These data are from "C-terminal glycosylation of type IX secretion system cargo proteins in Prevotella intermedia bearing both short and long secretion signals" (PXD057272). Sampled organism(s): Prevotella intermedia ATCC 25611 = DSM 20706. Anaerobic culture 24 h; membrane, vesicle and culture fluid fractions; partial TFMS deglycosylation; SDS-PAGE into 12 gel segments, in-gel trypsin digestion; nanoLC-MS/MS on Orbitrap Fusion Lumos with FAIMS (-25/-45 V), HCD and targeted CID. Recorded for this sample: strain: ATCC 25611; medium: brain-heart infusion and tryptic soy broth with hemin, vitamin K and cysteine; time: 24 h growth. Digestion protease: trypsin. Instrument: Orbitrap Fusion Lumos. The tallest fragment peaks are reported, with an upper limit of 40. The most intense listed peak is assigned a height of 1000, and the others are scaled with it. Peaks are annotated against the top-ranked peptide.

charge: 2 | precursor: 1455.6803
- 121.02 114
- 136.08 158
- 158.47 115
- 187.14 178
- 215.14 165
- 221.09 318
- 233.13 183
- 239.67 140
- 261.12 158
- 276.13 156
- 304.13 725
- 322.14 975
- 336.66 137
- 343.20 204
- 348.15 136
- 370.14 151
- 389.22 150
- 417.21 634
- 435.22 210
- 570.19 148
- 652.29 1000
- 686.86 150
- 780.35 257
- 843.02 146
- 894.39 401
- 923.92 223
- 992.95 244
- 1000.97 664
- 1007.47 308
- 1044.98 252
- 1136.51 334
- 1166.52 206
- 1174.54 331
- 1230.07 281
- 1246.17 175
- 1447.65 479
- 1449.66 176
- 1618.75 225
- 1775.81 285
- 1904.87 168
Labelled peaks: 652.29 = y(5), 780.35 = y(6) +Q, 894.39 = y(7) +N, 1136.51 = y(9) +EL, 1447.65 = y(12) +SSH, 1775.81 = y(16), 923.92 = y(17)^2 +A, 1000.97 = y(19)^2 +PG, 1174.54 = y(22)^2 +PYS, 221.09 = b(2) +GY, 322.14 = b(3) +T, 435.22 = b(4) +I, 1230.07 = y(23)-NH3^2, 304.13 = b(3)-H2O, 417.21 = b(4)-H2O, 187.14 = internal TI-CO, 215.14 = internal TI, 233.13 = internal PY-CO, 261.12 = internal PY, 343.20 = internal TIQ, 348.15 = internal PYS, 136.08 = immonium Y
Peptide matches:
1. GYTIQPYSPGAGTGLSSHELNQPGC(+57.02)YR - 0.99
Chemical formula: C126H188N36O42S
Precursor mass error: +2.0 ppm
Share of listed intensity explained: 72%
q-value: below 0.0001
Protein's organism: Prevotella intermedia
Precursor neutral mass: 2909.346 Da
Stretches of unproven order: G1-Y2, P6-S8, P9-G10, G12-L15, S16-H18, E19-L20, P23-R27